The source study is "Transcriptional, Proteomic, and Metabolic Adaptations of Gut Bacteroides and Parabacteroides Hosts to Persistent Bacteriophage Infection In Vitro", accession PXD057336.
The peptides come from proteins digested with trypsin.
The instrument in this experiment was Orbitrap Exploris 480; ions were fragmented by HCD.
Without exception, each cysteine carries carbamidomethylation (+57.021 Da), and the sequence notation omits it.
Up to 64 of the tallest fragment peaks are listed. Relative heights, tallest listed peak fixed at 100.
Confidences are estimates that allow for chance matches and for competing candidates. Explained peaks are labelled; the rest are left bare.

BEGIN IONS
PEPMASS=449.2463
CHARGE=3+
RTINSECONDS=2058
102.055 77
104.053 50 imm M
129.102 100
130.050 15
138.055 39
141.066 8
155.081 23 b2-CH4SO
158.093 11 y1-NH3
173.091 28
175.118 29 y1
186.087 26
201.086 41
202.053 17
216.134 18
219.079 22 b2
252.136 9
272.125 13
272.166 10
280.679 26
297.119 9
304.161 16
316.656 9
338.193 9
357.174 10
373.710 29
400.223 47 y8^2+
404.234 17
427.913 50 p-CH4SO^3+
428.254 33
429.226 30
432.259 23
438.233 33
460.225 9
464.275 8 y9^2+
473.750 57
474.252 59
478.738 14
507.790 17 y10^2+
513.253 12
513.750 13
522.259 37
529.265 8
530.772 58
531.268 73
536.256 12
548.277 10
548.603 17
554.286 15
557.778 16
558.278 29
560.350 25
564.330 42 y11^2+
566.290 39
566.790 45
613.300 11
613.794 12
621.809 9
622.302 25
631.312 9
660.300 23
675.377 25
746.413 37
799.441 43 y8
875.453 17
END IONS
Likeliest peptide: AM[Oxidation]ISKPGGDKIGR - 90%
PTMs: oxidation on M2; Elemental formula: C56H100N18O18S; Calculated monoisotopic mass: 1344.7184 Da; Precursor error: -1.0 ppm; Backbone bonds with an ion: 5 of 12; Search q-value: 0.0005; Residues the ladder does not order: A1-M2, P6-G12